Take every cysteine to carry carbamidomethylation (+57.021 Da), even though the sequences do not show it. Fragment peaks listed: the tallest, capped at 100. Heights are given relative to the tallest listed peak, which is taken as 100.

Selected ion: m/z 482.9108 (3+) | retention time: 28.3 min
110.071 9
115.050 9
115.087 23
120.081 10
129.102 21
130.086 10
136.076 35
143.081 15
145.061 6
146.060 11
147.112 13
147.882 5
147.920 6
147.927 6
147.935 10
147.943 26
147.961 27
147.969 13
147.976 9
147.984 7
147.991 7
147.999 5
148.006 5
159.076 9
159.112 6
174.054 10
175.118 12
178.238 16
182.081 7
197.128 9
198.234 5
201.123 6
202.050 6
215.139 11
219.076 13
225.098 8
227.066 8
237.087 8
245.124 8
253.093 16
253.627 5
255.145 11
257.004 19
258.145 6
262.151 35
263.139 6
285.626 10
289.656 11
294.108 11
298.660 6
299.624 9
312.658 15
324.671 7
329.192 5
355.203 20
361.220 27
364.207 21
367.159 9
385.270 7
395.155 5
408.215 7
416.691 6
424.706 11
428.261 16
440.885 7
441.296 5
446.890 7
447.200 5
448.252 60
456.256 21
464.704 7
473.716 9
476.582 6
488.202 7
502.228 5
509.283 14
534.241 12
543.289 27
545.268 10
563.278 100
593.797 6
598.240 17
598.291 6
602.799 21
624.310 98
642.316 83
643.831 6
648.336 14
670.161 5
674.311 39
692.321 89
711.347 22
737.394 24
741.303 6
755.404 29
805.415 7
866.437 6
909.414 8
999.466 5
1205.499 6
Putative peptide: EIRQDIEDSVSR (high, 99%)
Modifications: none | Chemical formula: C58H99N19O24 | Theoretical neutral mass: 1445.7110 Da | Precursor error: -0.3 ppm | Matched intensity: 46% | From protein: RNA helicase aquarius (AQR, O60306) | Neutral mass: 1445.711 Da | Specificity: one end was not made by the enzyme | Residues whose order the peaks leave open: E1-I2, R3-D5
Matched peaks:
* 175.118 = y1
* 215.139 = a2
* 245.124 = y2-NH3
* 255.145 = b4-H2O++
* 262.151 = y2
* 312.658 = b5-H2O++
* 361.220 = y3
* 448.252 = y4
* 509.283 = b4-H2O
* 545.268 = y5-H2O
* 563.278 = y5
* 593.797 = y10-H2O++
* 602.799 = y10++
* 624.310 = b5-H2O
* 642.316 = b5
* 674.311 = y6-H2O
* 692.321 = y6
* 737.394 = b6-H2O
* 755.404 = b6
* 866.437 = b7-H2O
* 999.466 = b8

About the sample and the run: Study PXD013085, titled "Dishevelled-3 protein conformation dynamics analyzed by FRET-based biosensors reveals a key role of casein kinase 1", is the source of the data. Species of origin: Homo sapiens. The sample: strain: HEK293; material: immunoprecipitated FLAG-DVL3 gel band from cells; genotype: FLAG-DVL3 overexpression; extract: TiO2 phosphopeptide enrichment; method: nanoLC-MS/MS DDA HCD, 65 min gradient. Enzyme: trypsin. Fragmentation = HCD.